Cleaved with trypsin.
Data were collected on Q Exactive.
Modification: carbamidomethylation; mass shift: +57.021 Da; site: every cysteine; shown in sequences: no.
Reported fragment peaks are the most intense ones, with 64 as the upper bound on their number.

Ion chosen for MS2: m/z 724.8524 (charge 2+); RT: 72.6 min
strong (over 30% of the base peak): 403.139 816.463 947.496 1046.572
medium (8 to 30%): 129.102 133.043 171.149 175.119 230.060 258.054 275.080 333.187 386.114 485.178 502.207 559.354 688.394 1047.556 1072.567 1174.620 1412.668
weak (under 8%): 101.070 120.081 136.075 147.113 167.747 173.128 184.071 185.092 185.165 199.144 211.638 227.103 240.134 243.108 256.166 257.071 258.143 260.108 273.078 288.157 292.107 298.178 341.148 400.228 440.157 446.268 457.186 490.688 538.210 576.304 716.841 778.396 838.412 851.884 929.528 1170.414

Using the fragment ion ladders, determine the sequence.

Precursor m/z 724.8524 at 2+ works out to 1447.690 Da neutral mass.

The y ladder begins at 19.018 (water plus a proton) and is read from the C-terminus:
y1 175.119: +156.101 = R
y3 333.187: +158.068 = maybe A + S, or G + T; order not shown
y4 446.268: +113.081 = L/I
y5 559.354: +113.086 = L/I
y6 688.394: +129.040 = E
y7 816.463: +128.069 = Q
y8 947.496: +131.033 = M
y9 1046.572: +99.076 = V
y10 1174.620: +128.048 = Q
What is left from the last y ion to MH+: 274.08 = maybe C(+57.02) + N; order not shown

Start at 1.007 (a proton) and follow the b series from the N-terminus:
b2 275.080: +274.073 = maybe C(+57.02) + N; order not shown
b3 403.139: +128.059 = Q
b4 502.207: +99.068 = V

What the steps support is [274.073 Da]QVMQELL[158.068 Da]R; they leave the rest open. Mass does not tell L from I, so L stands for either.

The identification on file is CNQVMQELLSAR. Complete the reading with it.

Gap 274.073 -> C[+57.0215]N (274.074)
Gap 158.068 -> SA (158.069)
Calculated mass 1447.691 Da; observed 1447.690 Da.

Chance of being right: 0.99
Matched peaks:
y8+: 947.496
b3+: 403.139
y9+: 1046.572
y7+: 816.463
y6+: 688.394
b2+: 275.080
y3+: 333.187
b3-NH3+: 386.114
b4+: 502.207
y5+: 559.354
b2-NH3+: 258.054
y1+: 175.119
a1+: 133.043
b4-NH3+: 485.178
y10+: 1174.620
imm Q: 101.070
y4+: 446.268
b2-H2O+: 257.071
internal-MQ: 260.108
internal-NQ: 243.108